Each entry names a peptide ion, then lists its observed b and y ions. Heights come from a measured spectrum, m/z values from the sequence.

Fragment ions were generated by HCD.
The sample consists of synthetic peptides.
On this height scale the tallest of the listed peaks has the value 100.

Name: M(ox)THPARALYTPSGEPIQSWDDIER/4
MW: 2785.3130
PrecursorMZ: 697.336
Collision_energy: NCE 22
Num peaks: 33
175.1190 2 y1
304.1616 2 y2
386.1493 2 b3
417.1931 3 y6++
417.2456 2 y3
460.7090 5 y7++
510.2453 5 b14+++
524.7383 15 y8++
529.2660 1 b9++
532.2725 5 y4
542.5962 16 b15+++
579.7899 3 b10++
580.2909 8 b16+++
581.2804 2 y9++
622.9771 4 b17+++
629.8068 18 y10++
647.2995 16 y5
651.9877 7 b18+++
671.8323 5 b12++
694.3281 2 y11++
700.3430 5 b13++
764.8643 100 b14++
766.3548 10 y13++
813.3907 6 b15++
833.3788 12 y6
869.9327 28 b16++
920.4108 27 y7
933.9620 7 b17++
977.4780 5 b18++
1048.4694 17 y8
1057.5248 2 b9
1158.5724 2 b10
1161.5535 1 y9

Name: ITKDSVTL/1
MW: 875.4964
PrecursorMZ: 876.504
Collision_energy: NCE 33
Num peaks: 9
215.1390 15 b2
233.1496 11 y2
343.2340 17 b3
458.2609 80 b4
545.2930 61 b5
644.3614 100 b6
662.3719 47 y6
745.4091 43 b7
763.4196 23 y7

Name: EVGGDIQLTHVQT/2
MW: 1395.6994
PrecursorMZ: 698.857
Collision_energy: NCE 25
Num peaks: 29
120.0655 10 y1
229.1183 49 b2
248.1241 25 y2
286.1397 6 b3
343.1612 13 b4
347.1925 9 y3
413.7245 2 y7++
458.1881 12 b5
470.2665 8 y8++
484.2514 33 y4
525.7643 5 b10++
556.2908 2 y10++
571.2722 19 b6
575.2986 7 b11++
584.8015 17 y11++
585.2991 67 y5
634.3357 6 y12++
639.3279 38 b12++
698.3832 81 y6
812.4149 7 b8
826.4418 85 y7
913.4625 4 b9
939.5258 34 y8
1050.5215 12 b10
1054.5527 16 y9
1111.5742 15 y10
1149.5898 17 b11
1168.5957 100 y11
1277.6484 2 b12

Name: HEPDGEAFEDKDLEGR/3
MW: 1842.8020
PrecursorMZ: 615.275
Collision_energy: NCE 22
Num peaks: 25
175.1190 1 y1
232.1404 8 y2
267.1088 54 b2
359.1981 4 y6++
361.1830 1 y3
416.7116 4 y7++
474.2671 3 y4
479.1885 2 b4
554.7671 3 y9++
589.2940 4 y5
590.2856 9 y10++
665.2526 3 b6
683.3177 8 y12++
685.7784 3 b12++
717.3890 2 y6
736.2897 4 b7
740.8312 2 y13++
789.3575 100 y14++
806.8417 5 b14++
832.4159 2 y7
853.8788 9 y15++
883.3581 2 b8
961.4585 2 y8
1012.4007 3 b9
1127.4276 2 b10

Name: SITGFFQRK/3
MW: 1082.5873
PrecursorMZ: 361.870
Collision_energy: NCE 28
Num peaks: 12
147.1128 21 y1
201.1234 22 b2
289.6741 11 y4++
303.2139 8 y2
363.2083 36 y5++
391.7190 64 y6++
431.2725 34 y3
442.2429 100 y7++
578.3409 94 y4
725.4093 33 y5
782.4308 34 y6
883.4785 4 y7

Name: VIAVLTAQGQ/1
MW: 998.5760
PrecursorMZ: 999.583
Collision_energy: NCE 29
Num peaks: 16
147.0764 6 y1
204.0979 9 y2
213.1598 20 b2
284.1969 100 b3
332.1565 29 y3
383.2653 96 b4
403.1936 18 y4
496.3493 35 b5
504.2412 32 y5
597.3970 26 b6
617.3253 25 y6
668.4341 18 b7
716.3937 6 y7
787.4308 3 y8
796.4927 11 b8
853.5142 11 b9

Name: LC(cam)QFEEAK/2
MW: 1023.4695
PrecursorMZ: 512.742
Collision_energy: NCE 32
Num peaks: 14
147.1128 25 y1
218.1499 47 y2
274.1220 69 b2
347.1925 34 y3
376.1847 1 y6++
402.1806 11 b3
456.2000 46 y7++
476.2351 37 y4
549.2490 3 b4
623.3035 85 y5
678.2916 1 b5
751.3621 100 y6
807.3342 1 b6
911.3928 91 y7

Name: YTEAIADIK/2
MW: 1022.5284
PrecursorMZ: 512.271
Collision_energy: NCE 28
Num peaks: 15
147.1128 15 y1
260.1969 22 y2
265.1183 39 b2
280.1761 1 y5++
375.2238 13 y3
394.1609 6 b3
430.7398 3 y8++
446.2609 32 y4
465.1980 9 b4
559.3450 27 y5
578.2820 1 b5
630.3821 48 y6
759.4247 100 y7
764.3461 2 b7
860.4724 52 y8

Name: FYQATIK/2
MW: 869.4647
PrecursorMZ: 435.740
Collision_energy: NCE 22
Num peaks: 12
147.1128 11 y1
260.1969 20 y2
280.6738 1 y5++
311.1390 22 b2
361.2445 3 y3
362.2054 5 y6++
432.2816 21 y4
439.1976 4 b3
510.2347 1 b4
560.3402 100 y5
611.2824 1 b5
723.4036 50 y6

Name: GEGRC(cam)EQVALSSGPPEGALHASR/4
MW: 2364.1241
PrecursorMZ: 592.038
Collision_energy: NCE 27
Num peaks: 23
187.0713 9 b2
262.1510 8 y2
333.1881 11 y3
345.5174 9 y10+++
409.1665 15 b7++
458.7007 22 b8++
469.2462 15 y9++
470.2470 16 y4
494.2193 39 b9++
517.7725 100 y10++
546.2833 70 y11++
550.7613 15 b10++
589.7993 72 y12++
594.2773 14 b11++
633.3153 100 y13++
689.8573 39 y14++
711.3896 16 y7
725.3759 23 y15++
817.3257 11 b7
916.3942 8 b8
937.4850 27 y9
948.4495 10 b19++
987.4313 16 b9

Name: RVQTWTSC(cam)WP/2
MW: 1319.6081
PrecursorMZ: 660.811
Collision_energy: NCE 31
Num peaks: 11
116.0706 77 y1
302.1499 20 y2
336.1848 5 b5++
384.2354 7 b3
386.7086 13 b6++
485.2831 8 b4
671.3624 17 b5
772.4100 16 b6
859.4421 23 b7
1019.4727 100 b8
1205.5520 47 b9

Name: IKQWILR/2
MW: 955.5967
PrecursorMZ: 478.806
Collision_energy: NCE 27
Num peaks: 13
175.1190 6 y1
242.1863 21 b2
288.2030 5 y2
358.2161 1 y5++
370.2449 11 b3
401.2871 6 y3
422.2636 47 y6++
556.3242 1 b4
587.3664 31 y4
669.4083 2 b5
715.4250 100 y5
782.4923 1 b6
843.5200 6 y6

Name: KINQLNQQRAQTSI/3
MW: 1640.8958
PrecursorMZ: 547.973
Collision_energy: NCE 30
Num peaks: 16
132.1019 73 y1
219.1339 61 y2
242.1863 8 b2
320.1816 8 y3
420.2403 9 b7++
484.2878 15 b4
562.3202 13 b9++
597.3719 17 b5
597.8387 21 b10++
661.8680 100 b11++
675.3784 10 y6
711.4148 11 b6
712.3918 94 b12++
755.9079 77 b13++
803.4370 8 y7
839.4734 6 b7